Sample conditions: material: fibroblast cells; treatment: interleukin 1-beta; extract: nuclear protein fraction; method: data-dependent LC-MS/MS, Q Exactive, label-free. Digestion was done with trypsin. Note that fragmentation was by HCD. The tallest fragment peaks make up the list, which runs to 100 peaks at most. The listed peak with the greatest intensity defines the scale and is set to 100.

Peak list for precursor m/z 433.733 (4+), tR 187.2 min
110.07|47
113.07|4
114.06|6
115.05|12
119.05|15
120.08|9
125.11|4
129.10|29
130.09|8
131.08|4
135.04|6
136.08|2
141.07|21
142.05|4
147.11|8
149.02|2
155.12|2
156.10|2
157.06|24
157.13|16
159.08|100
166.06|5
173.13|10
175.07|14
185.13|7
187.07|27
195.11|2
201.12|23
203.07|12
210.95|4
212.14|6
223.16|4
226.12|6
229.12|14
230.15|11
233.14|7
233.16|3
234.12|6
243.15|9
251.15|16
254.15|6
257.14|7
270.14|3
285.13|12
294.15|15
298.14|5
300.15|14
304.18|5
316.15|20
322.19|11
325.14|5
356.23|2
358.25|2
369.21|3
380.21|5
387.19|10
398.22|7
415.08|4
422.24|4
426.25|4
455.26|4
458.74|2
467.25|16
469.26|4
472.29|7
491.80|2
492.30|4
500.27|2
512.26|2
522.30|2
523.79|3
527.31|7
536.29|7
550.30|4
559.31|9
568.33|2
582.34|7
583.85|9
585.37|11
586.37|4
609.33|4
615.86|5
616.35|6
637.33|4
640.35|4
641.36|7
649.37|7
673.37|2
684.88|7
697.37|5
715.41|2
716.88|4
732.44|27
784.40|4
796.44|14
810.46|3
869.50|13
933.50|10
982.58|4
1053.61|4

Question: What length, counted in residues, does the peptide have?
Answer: Peptide length = 15 residues.

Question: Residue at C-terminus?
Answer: It is lysine (K).

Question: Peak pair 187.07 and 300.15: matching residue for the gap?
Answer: They sit 113.08 apart, and that matches leucine or isoleucine (L/I) (residue mass 113.08).

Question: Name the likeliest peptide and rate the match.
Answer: DALSDLALHFLNKM[+15.9949]K (prob. 99%)

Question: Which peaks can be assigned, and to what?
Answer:
159.08: a2
110.07: immonium H
129.10: y1-H2O
732.44: y6-CH4SO
187.07: b2
316.15: int(LSD)
467.25: y7^2+
294.15: y2
796.44: y6
300.15: b3
869.50: y7-CH4SO
322.19: int(ALH)
230.15: y2-CH4SO
585.37: y5-CH4SO
387.19: b4
933.50: y7
583.85: y10-CH4SO^2+
120.08: immonium F
559.31: y9^2+
147.11: y1
130.09: y1-NH3
398.22: int(LHF)
536.29: y4
684.88: y12-CH4SO^2+
472.29: y4-CH4SO
641.36: y11-CH4SO^2+
649.37: y5
527.31: y9-CH4SO^2+
616.35: y10^2+ 13C
615.86: y10^2+
298.14: int(LSD-H2O)
422.24: y3
784.40: b14-H2O^2+
469.26: int(ALHF)
716.88: y12^2+
982.58: y8-CH4SO
523.79: y8^2+
491.80: y8-CH4SO^2+
356.23: int(LNK)
673.37: y11^2+
512.26: int(HFLN)
358.25: y3-CH4SO
458.74: y7-NH3^2+